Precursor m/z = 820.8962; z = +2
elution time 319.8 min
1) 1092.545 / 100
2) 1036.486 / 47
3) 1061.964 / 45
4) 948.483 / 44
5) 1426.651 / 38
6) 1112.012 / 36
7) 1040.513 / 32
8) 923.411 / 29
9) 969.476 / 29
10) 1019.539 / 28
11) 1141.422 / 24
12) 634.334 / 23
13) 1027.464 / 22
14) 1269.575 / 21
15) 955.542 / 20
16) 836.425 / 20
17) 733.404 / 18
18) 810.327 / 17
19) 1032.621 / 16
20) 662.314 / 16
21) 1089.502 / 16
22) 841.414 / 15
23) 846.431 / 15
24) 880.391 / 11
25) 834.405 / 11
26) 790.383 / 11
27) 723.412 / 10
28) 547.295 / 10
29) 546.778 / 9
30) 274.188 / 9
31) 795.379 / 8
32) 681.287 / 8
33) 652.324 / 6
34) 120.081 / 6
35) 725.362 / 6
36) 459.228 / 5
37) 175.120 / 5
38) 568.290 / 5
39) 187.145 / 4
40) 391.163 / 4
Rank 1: TIFNELLEEFN[Deamidated]DR (confidence 0.75); another sequence or form (confidence 0.25)
Annotation: 175.120 y(1); 681.287 y(5); 810.327 y(6); 923.411 y(7); 1426.651 y(11); 459.228 b(4)-17; 187.145 a(2); 120.081 Imm-F

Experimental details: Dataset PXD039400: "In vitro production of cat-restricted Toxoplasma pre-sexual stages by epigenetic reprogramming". Species in the dataset: Homo sapiens and Toxoplasma gondii RH. Sample details: strain: RH AP2XII-1 mAID / AP2XI-2 mAID; material: infected human foreskin fibroblast cells; genotype: AP2XII-1 and AP2XI-2 conditional double knockdown (auxin-inducible degron); treatment: indole-3-acetic acid (AP2 depletion); time: 48 h; medium: DMEM with 10% fetal bovine serum. Digestion: trypsin. Measured on Q Exactive HF.